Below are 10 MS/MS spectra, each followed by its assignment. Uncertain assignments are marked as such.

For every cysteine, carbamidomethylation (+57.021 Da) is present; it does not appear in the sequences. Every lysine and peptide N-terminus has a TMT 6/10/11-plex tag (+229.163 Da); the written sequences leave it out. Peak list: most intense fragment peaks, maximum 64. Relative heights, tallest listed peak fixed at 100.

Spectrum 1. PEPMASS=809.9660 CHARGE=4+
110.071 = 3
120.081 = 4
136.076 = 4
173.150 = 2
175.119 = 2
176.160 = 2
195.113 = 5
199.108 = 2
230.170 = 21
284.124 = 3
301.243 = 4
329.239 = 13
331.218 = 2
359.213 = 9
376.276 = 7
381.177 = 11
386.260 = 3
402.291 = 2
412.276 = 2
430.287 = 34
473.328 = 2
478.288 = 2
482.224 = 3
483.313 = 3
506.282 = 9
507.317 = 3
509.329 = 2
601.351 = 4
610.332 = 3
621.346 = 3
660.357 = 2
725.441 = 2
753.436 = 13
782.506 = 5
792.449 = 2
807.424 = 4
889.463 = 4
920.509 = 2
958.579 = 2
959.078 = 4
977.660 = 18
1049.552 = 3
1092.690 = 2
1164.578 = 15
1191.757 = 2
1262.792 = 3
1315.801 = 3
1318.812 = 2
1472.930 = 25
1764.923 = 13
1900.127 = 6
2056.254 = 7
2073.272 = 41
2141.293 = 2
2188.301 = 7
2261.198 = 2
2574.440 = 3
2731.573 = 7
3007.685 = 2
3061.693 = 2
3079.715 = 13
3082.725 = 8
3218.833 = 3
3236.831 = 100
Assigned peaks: {"y1 +K": 376.276, "y2 +M": 507.317, "y4 +KI": 977.660, "y5 +D": 1092.690, "y6 +V": 1191.757, "y7 +A": 1262.792, "y9 +PL": 1472.930, "y12 +QKD": 2073.272, "y13 +N[Deamidated]": 2188.301, "y18": 2731.573, "b1 +E": 359.213, "b2 +F": 506.282, "b4 +PG": 660.357, "b5 +F": 807.424, "b6 +L": 920.509, "b7 +E": 1049.552, "b8 +N[Deamidated]": 1164.578, "b11 +QKD": 1764.923, "y12-NH3": 2056.254, "a1": 331.218, "a2": 478.288, "prec": 3236.831, "int(N[Deamidated]QK)": 601.351, "Imm-F": 120.081, "whole tag": 230.170}
Best match: EFPGFLEN[Deamidated]QKDPLAVDKIMK
Estimated confidence: almost certain

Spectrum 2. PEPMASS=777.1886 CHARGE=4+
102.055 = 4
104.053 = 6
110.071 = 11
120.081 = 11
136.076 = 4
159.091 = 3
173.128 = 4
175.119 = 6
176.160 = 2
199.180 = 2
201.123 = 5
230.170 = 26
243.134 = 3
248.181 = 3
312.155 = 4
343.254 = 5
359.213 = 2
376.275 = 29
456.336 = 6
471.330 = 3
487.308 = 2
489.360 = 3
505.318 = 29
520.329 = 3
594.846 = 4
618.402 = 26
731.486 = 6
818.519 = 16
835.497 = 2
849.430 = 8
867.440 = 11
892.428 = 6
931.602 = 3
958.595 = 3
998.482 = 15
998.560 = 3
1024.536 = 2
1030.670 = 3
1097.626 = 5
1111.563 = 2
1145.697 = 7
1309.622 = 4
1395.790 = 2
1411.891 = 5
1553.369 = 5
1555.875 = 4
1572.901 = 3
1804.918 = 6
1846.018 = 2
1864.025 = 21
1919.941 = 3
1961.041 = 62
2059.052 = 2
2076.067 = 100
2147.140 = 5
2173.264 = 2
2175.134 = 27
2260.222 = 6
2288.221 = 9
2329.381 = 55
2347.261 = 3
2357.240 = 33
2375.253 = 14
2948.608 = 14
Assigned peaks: {"y1 +K": 376.275, "y2 +E": 505.318, "y3 +L": 618.402, "y4 +L": 731.486, "y5 +S": 818.519, "y6 +L": 931.602, "y7 +V": 1030.670, "y8 +D": 1145.697, "b1 +E": 359.213, "b4 +KIE": 958.595, "b6(2+) +TE": 594.846, "b9 +LRD": 1572.901, "b11 +IC": 1846.018, "b12 +N[Deamidated]": 1961.041, "b13 +D": 2076.067, "b14 +V": 2175.134, "b15 +L": 2288.221, "b16 +S": 2375.253, "y2-H2O": 487.308, "b9-NH3": 1555.875, "b13-NH3": 2059.052, "b16-H2O": 2357.240, "a14": 2147.140, "a15": 2260.222, "a16": 2347.261, "prec(2+)": 1553.369, "int(LS-CO)": 173.128, "int(LS)": 201.123, "int(IE)": 243.134, "Imm-E": 102.055, "whole tag": 230.170}
Best match: EKIETELRDICN[Deamidated]DVLSLLEK
Estimated confidence: almost certain

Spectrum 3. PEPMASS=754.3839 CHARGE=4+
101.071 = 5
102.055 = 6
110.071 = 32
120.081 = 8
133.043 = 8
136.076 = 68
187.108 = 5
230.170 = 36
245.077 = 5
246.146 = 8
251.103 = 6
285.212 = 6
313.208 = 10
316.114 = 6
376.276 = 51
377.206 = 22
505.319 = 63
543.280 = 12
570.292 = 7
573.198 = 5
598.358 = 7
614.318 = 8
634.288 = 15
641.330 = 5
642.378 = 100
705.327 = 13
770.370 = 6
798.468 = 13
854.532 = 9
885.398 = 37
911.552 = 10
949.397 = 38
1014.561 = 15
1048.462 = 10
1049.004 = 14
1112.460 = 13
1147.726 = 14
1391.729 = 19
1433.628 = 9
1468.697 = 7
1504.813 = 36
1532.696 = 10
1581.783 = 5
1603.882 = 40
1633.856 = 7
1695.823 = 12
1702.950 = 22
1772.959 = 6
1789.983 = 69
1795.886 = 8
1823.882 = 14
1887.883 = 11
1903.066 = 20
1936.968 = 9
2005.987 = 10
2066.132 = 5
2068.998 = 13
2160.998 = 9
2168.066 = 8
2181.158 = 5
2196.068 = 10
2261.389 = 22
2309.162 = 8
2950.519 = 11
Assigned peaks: nothing assigned
Best match: unassigned

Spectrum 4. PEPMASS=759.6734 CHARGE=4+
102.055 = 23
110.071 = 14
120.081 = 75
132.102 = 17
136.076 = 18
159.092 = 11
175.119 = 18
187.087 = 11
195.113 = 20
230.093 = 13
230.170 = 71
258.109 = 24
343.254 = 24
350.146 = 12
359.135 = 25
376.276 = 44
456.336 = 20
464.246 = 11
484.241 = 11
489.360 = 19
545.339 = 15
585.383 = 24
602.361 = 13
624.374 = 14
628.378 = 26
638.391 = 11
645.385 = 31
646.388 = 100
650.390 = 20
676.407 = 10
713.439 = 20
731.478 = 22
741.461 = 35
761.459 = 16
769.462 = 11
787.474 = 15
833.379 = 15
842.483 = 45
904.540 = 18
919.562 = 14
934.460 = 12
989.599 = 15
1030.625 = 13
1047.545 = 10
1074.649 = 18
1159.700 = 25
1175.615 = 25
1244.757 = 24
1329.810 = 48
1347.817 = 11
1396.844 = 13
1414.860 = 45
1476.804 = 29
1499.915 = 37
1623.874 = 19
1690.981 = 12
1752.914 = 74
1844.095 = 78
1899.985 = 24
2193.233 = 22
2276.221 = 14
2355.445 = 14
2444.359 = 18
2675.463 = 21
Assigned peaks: {"y1 +L": 132.102, "b1 +L": 343.254, "b2 +L": 456.336, "b3 +E": 585.383, "b4 +Q": 713.439, "b5 +E": 842.483, "b8 +FAD": 1175.615, "b12": 1844.095, "b15 +PHD": 2193.233, "b18-H2O": 2444.359, "int(PHD)": 350.146, "int(PATVD)": 484.241, "Imm-E": 102.055, "Imm-H": 110.071, "Imm-F": 120.081, "whole tag": 230.170}
Best match: LLEQEFADVIVKPHDPATVDEVL
Estimated confidence: highly likely

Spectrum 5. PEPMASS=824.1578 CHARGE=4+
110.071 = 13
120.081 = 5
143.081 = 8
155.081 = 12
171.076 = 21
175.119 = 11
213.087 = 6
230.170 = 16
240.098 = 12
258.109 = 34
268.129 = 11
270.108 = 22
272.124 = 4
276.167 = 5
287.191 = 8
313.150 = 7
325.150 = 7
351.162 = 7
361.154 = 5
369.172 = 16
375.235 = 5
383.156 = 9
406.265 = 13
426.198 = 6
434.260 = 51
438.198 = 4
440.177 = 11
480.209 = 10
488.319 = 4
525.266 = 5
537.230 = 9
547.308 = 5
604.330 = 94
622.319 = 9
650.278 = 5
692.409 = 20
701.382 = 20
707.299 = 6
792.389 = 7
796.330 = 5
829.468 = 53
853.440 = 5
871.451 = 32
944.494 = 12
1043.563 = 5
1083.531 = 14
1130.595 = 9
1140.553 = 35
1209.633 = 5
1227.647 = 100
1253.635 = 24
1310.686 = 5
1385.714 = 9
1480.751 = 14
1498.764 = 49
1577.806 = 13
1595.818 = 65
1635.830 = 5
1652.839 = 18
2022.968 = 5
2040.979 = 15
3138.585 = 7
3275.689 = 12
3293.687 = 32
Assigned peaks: {"y1 +R": 175.119, "y2 +T": 276.167, "y3 +V": 375.235, "y4 +L": 488.319, "y6 +GF": 692.409, "y7 +H": 829.468, "y8 +D": 944.494, "y9 +V": 1043.563, "y10 +S": 1130.595, "y11 +P": 1227.647, "y13 +GT": 1385.714, "y14 +P[Oxidation]": 1498.764, "y15 +P": 1595.818, "y16 +G": 1652.839, "y20": 2040.979, "b1 +G": 287.191, "b2 +F": 434.260, "b3 +P[Oxidation]": 547.308, "b4 +G": 604.330, "b5 +P": 701.382, "b7 +P[Oxidation]G": 871.451, "b9 +PD": 1083.531, "b10 +G": 1140.553, "b11 +L": 1253.635, "y11-H2O": 1209.633, "y12-H2O": 1310.686, "y14-H2O": 1480.751, "y15-H2O": 1577.806, "y20-H2O": 2022.968, "b7-H2O": 853.440, "a2": 406.265, "int(P[Oxidation]G-CO)": 143.081, "int(GP)": 155.081, "int(P[Oxidation]G)": 171.076, "int(PD)": 213.087, "int(P[Oxidation]GS-H2O)": 240.098, "int(P[Oxidation]GS)": 258.109, "int(P[Oxidation]GP)": 268.129, "int(GPD)": 270.108, "int(P[Oxidation]GT)": 272.124, "int(GPP[Oxidation]G)": 325.150, "int(P[Oxidation]GPD)": 383.156, "int(P[Oxidation]GPP[Oxidation]G)": 438.198, "int(P[Oxidation]GPDG)": 440.177, "int(PP[Oxidation]GPD)": 480.209, "int(PP[Oxidation]GPDG)": 537.230, "Imm-H": 110.071, "Imm-F": 120.081, "whole tag": 230.170}
Best match: GFP[Oxidation]GPP[Oxidation]GPDGLP[Oxidation]GSMGPP[Oxidation]GTPSVDHGFLVTR
Estimated confidence: more likely than not

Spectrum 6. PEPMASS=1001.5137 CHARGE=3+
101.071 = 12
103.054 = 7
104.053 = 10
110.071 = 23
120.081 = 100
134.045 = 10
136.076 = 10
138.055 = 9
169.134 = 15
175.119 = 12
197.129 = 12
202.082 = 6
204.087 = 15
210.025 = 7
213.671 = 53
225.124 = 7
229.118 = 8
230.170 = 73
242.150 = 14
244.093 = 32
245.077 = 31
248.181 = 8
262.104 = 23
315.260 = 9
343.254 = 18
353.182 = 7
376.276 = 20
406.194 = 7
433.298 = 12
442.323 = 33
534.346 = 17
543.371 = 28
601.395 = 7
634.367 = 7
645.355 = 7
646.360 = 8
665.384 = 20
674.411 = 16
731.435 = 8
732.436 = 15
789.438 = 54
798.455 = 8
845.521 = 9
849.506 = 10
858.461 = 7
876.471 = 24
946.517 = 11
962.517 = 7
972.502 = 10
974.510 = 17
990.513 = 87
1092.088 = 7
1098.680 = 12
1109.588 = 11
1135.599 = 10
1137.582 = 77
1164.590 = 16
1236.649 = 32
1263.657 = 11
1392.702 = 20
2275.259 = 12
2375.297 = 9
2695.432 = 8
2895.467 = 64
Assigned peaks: {"y1 +D": 134.045, "y2 +Q": 262.104, "b1 +I": 343.254, "b2 +V": 442.323, "b3 +T": 543.371, "b4 +M": 674.411, "b5 +D": 789.438, "b6 +S": 876.471, "b7 +N": 990.513, "b8 +F": 1137.582, "b9 +V": 1236.649, "y2-H2O": 244.093, "y2-NH3": 245.077, "b6-H2O": 858.461, "b7-H2O": 972.502, "a1": 315.260, "a7": 962.517, "a8": 1109.588, "int(VP-CO)": 169.134, "int(VP)": 197.129, "int(SN)": 202.082, "int(VE)": 229.118, "int(LQ)": 242.150, "int(PVNDKY)": 946.517, "Imm-Q": 101.071, "Imm-M": 104.053, "Imm-F": 120.081, "Imm-Y": 136.076, "whole tag": 230.170}
Best match: IVTMDSNFVPVNDKYSMVELQD
Estimated confidence: almost certain

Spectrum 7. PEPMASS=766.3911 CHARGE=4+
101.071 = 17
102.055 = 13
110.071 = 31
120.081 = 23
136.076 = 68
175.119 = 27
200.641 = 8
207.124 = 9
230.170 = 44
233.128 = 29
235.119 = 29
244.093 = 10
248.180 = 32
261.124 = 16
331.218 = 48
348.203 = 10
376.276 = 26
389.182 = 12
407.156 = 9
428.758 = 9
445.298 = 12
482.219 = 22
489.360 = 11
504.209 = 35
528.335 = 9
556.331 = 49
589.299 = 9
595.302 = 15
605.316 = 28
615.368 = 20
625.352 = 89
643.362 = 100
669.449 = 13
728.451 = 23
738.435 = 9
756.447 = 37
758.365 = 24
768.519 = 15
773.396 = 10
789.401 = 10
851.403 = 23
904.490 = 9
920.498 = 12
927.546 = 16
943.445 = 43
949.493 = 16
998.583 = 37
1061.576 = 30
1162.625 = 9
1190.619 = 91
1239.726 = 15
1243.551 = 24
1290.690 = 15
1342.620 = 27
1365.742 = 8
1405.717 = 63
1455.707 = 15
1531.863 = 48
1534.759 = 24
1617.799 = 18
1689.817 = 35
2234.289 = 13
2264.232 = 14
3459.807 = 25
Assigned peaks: {"y1 +R": 175.119, "y3 +FC": 482.219, "y4 +L": 595.302, "y5 +Y": 758.365, "y7 +GQ": 943.445, "y10 +NAD": 1243.551, "y11 +V": 1342.620, "y12 +L": 1455.707, "y14 +PH": 1689.817, "b1 +T": 331.218, "b3 +PQ": 556.331, "b4 +S": 643.362, "b5 +I": 756.447, "b4-H2O": 625.352, "b5-H2O": 738.435, "a3": 528.335, "a4": 615.368, "a5": 728.451, "int(PH-CO)": 207.124, "int(PY-CO)": 233.128, "int(PH)": 235.119, "int(QD)": 244.093, "int(PY)": 261.124, "int(LPH)": 348.203, "int(PYQ)": 389.182, "int(YQD)": 407.156, "int(PYQD)": 504.209, "Imm-Q": 101.071, "Imm-H": 110.071, "Imm-F": 120.081, "Imm-Y": 136.076, "whole tag": 230.170}
Best match: TPQSIPYQDLPHLVNADGQYLFCR via the M+1 peak
Estimated confidence: almost certain

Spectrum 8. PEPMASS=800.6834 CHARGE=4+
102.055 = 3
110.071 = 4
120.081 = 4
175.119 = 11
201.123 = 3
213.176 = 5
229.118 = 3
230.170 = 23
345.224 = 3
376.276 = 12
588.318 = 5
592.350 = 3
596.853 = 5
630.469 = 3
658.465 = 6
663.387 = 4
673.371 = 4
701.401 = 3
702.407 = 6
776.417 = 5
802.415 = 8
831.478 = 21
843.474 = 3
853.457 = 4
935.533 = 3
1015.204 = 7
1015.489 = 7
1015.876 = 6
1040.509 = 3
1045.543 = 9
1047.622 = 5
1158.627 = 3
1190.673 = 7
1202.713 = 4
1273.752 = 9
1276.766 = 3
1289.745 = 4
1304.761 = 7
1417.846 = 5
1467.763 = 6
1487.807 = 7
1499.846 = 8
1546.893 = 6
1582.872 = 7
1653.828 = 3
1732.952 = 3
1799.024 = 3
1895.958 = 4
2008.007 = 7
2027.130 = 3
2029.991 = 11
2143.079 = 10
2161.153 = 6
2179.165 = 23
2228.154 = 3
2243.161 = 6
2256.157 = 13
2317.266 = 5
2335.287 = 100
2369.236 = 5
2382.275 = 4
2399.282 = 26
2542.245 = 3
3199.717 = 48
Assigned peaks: {"y1 +K": 376.276, "y3 +SE": 592.350, "y4 +A": 663.387, "y6 +PA": 831.478, "y11": 1467.763, "y13 +AD": 1653.828, "y15 +LE": 1895.958, "y21": 2542.245, "b2 +AK": 658.465, "b5 +PYE": 1047.622, "b8 +GSI": 1304.761, "b9 +L": 1417.846, "b10 +E": 1546.893, "b12 +AD": 1732.952, "b14 +CD[Cation:Na]": 2029.991, "b15 +I": 2143.079, "b16 +L": 2256.157, "b17 +I": 2369.236, "a2": 630.469, "a8": 1276.766, "a16": 2228.154, "prec": 3199.717, "Imm-E": 102.055, "whole tag": 230.170}
Best match: AKPYEGSILEADCDILIPAASEK and a sodium ion in place of a proton (+21.982 Da), position not fixed by the fragments
Estimated confidence: highly likely

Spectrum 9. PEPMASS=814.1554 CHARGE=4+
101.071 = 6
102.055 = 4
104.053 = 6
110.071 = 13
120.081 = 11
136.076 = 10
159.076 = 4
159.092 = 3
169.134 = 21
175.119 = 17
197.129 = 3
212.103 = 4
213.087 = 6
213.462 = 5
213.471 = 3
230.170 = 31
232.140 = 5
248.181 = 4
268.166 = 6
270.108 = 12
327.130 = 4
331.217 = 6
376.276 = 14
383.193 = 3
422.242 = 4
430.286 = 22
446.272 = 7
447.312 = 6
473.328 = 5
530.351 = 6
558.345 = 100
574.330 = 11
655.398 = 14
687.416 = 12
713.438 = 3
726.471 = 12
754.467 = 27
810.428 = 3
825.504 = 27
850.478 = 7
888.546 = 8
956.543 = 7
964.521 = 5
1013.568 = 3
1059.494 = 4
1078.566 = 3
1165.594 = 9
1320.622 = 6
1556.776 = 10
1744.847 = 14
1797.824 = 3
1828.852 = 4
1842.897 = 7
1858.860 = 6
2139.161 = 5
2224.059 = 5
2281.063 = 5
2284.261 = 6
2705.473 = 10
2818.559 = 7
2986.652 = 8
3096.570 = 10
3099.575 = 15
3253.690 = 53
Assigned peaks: {"y1 +R": 175.119, "y2 +G": 232.140, "y4 +TL": 446.272, "y5 +Q": 574.330, "y6 +I": 687.416, "y7 +Y": 850.478, "y8 +N": 964.521, "y9 +N": 1078.566, "y10 +S": 1165.594, "b1 +T": 331.217, "b2 +V": 430.286, "b3 +Q": 558.345, "b4 +P": 655.398, "b5 +V": 754.467, "b6 +A": 825.504, "b7 +M": 956.543, "b8 +G": 1013.568, "b11 +PD[Cation:Ca]G": 1320.622, "b15": 1744.847, "a3": 530.351, "a5": 726.471, "int(AS)": 159.076, "int(PV-CO)": 169.134, "int(PV)": 197.129, "int(PVA)": 268.166, "int(PVDA)": 383.193, "Imm-Q": 101.071, "Imm-M": 104.053, "Imm-Y": 136.076, "whole tag": 230.170}
Best match: TVQPVAMGPDGLPVDASSVSNNYIQTLGR with a calcium ion in place of two protons (+37.947 Da); the site is not settled
Estimated confidence: highly likely

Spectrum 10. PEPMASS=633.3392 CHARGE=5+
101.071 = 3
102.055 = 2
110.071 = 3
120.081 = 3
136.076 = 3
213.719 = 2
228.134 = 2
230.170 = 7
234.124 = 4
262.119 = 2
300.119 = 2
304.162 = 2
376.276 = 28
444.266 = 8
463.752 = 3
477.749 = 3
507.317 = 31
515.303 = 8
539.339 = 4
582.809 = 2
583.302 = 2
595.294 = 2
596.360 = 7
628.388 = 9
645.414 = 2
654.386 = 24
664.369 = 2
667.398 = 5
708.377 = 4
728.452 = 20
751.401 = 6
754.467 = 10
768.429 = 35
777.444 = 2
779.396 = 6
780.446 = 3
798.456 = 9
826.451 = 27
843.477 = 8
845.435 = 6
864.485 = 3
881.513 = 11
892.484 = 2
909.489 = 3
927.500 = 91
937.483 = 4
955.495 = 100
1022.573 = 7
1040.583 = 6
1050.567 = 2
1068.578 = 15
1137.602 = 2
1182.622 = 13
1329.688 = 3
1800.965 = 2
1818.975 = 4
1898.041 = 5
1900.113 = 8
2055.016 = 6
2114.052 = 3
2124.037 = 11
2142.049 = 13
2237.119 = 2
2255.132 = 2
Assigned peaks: {"y1 +K": 376.276, "y2 +Y": 539.339, "y3 +G": 596.360, "y4 +A": 667.398, "b3 +SDY": 595.294, "b4 +I": 708.377, "b5 +H": 845.435, "b16": 2055.016, "b17 +S": 2142.049, "b18 +L": 2255.132, "b17-H2O": 2124.037, "b18-H2O": 2237.119, "a17": 2114.052, "Imm-Q": 101.071, "Imm-E": 102.055, "Imm-H": 110.071, "Imm-Y": 136.076, "whole tag": 230.170}
Best match: SDYIHPVCLPDRETAASLLQAGYK
Estimated confidence: highly likely

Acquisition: The sample was prepared from Homo sapiens. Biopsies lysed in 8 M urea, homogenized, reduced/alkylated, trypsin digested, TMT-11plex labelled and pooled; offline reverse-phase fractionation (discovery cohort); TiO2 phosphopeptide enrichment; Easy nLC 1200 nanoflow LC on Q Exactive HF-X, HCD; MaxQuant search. Proteins were subjected to digestion with trypsin. Which instrument? Q Exactive HF-X. Where isotope peaks gave a fragment's charge, it was converted to its singly charged m/z.